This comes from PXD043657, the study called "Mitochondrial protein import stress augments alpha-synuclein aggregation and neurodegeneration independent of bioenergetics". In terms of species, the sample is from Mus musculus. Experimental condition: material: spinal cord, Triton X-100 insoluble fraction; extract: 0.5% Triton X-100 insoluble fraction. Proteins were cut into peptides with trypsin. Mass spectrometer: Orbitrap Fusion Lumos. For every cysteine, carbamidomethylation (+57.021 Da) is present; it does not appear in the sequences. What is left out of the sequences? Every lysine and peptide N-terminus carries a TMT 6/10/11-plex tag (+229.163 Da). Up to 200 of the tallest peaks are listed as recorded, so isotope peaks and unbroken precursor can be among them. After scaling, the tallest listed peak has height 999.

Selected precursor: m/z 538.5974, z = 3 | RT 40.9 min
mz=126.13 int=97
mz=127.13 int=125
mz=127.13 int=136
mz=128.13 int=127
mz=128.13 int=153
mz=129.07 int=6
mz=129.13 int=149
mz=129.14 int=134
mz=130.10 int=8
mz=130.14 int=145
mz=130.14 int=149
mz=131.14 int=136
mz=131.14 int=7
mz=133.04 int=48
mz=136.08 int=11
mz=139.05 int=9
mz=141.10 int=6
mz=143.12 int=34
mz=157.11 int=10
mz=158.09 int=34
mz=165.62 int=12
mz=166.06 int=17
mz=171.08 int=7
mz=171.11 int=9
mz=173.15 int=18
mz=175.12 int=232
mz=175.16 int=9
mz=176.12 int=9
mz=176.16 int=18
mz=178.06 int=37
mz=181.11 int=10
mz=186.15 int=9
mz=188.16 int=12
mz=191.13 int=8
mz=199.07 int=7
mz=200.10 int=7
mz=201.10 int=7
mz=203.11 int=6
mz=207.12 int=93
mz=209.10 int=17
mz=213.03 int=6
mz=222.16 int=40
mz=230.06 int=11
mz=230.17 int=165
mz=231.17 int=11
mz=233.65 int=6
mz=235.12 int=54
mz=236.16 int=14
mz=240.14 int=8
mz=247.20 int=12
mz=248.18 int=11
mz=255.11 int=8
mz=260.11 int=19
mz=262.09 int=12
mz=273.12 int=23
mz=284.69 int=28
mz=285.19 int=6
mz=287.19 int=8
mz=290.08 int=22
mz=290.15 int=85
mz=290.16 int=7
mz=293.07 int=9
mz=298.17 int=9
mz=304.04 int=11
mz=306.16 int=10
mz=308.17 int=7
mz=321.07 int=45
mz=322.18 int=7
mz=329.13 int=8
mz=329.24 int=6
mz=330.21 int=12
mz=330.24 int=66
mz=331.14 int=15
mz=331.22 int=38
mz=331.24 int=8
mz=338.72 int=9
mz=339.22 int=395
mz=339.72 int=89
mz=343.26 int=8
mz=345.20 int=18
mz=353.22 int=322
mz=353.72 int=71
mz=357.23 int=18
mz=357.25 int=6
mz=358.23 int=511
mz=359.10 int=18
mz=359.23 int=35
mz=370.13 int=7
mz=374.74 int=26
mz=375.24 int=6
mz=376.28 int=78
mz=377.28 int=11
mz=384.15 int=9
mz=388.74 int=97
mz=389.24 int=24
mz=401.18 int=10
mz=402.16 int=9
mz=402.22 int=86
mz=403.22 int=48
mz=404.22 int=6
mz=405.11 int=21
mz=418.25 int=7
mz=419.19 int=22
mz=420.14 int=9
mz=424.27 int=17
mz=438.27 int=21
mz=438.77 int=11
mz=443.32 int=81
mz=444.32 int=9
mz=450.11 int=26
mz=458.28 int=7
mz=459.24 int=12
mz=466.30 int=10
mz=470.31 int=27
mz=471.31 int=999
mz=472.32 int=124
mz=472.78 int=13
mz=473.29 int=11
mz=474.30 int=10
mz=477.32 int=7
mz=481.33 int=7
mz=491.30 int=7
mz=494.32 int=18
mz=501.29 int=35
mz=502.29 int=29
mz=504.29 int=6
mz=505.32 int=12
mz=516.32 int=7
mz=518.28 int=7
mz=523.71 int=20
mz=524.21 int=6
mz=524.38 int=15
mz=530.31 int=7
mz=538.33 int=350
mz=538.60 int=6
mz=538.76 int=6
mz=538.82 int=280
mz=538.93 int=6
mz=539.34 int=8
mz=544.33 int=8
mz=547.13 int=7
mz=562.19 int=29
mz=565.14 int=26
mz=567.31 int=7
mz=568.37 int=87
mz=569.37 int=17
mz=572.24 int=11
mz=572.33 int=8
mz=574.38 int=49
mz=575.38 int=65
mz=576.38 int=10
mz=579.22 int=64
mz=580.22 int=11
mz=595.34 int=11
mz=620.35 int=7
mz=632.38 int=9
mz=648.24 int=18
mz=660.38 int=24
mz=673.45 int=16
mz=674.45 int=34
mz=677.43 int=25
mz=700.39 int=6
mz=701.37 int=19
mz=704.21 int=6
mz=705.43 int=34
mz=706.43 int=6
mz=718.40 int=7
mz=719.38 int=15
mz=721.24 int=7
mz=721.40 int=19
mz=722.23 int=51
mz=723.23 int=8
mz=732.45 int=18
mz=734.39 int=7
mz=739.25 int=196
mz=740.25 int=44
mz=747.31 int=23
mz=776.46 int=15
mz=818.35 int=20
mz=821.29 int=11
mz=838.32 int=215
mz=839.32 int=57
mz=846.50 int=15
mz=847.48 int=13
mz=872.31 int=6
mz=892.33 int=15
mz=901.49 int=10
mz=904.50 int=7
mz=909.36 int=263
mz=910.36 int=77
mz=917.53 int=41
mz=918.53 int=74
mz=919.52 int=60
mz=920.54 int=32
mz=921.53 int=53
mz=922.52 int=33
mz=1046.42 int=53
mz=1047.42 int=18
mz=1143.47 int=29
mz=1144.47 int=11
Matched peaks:
y1 +R	175.12
y2 +D	290.15
y3 +E	419.19
y4 +C	579.22
y5 +C	739.25
y5^2	370.13
y6 +V	838.32
y7 +A	909.36
y8 +H	1046.42
y8^2	523.71
y9 +P	1143.47
y9^2	572.24
b1 +Q	358.23
b2 +L	471.31
b3 +P	568.37
b4 +H	705.43
b4^2	353.22
b5 +A	776.46
b5^2	388.74
b6^2 +V	438.27
b7^2 +C	518.28
y1-18	157.11
y1-17	158.09
y2-17	273.12
y3-18	401.18
y3-17	402.16
y4-17	562.19
y5-18	721.24
y5-17	722.23
y6-17	821.29
y7-17	892.33
a1	330.24
a2	443.32
a4	677.43
p^3	538.60
internal AV-28	143.12
internal AV	171.11
internal HA-28	181.11
internal PH-28	207.12
internal HA	209.10
internal PH	235.12
internal VC	260.11
internal CE-28	262.09
internal CE	290.08
internal CC-28	293.07
internal PHA	306.16
internal HAV	308.17
internal CC	321.07
internal AVC	331.14
internal CED	405.11
internal VCC	420.14
internal CCE	450.11
internal CCED	565.14
C(cam) immonium	133.04
intact tag	230.17
reporter ion	126.13
reporter ion	127.13
reporter ion	127.13
reporter ion	128.13
reporter ion	128.13
reporter ion	129.13
reporter ion	129.14
reporter ion	130.14
reporter ion	130.14
reporter ion	131.14
reporter ion	131.14
y1 M+1	176.12
intact tag M+1	231.17
a1 M+1	331.24
b4^2 M+1	353.72
b1 M+1	359.23
b5^2 M+1	389.24
b6^2 M+1	438.77
a2 M+1	444.32
b2 M+1	472.32
y8^2 M+1	524.21
p^3 M+1	538.93
b3 M+1	569.37
y4 M+1	580.22
b4 M+1	706.43
y5-17 M+1	723.23
y5 M+1	740.25
y6 M+1	839.32
y7 M+1	910.36
y8 M+1	1047.42
y9 M+1	1144.47
Best hit: QLPHAVCCEDR - 99%
Modifications: only the fixed ones | Elemental formula: C63[13C]4H109N20[15N]O21S2 | Mass error: +3.1 ppm | Bonds covered: 10 of 10 | Measured neutral mass: 1612.770 Da | Specificity: one end was not made by the enzyme | Residues the ladder does not order: none